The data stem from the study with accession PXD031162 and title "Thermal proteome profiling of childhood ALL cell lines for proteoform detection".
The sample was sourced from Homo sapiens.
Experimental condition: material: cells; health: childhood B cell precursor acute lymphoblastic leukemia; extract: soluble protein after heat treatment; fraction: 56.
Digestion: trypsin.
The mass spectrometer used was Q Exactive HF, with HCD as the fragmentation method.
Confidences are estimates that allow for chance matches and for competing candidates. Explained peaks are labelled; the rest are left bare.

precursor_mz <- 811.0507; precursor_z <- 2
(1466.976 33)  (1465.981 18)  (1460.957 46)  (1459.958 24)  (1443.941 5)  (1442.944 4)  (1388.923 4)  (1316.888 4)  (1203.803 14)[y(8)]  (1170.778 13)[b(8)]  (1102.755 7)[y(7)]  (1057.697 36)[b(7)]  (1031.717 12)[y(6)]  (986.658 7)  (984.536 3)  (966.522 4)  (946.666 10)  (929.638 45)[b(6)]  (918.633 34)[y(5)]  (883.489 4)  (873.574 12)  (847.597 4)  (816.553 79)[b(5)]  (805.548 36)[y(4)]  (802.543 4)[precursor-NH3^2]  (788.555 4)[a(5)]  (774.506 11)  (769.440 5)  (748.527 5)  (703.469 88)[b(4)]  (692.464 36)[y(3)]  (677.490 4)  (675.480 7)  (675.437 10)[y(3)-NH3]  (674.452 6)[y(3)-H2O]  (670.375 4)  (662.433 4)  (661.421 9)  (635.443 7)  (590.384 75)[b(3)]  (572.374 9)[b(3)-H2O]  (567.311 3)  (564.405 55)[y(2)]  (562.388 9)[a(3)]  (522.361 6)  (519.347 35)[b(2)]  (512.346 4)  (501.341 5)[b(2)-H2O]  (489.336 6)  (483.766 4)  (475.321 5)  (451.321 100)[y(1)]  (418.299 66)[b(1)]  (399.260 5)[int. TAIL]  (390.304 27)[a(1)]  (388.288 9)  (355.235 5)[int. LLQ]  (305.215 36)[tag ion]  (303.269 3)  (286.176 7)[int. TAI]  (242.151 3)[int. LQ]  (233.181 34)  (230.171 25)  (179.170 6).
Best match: [TMTpro]-LTAILLQIK[TMTpro] [99%]
Chemical formula: C64[13C]14H139N13[15N]4O18 | Backbone bonds with an ion: 8 of 8 | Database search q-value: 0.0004 | Organism: Homo sapiens | Observed mass: 1620.087 Da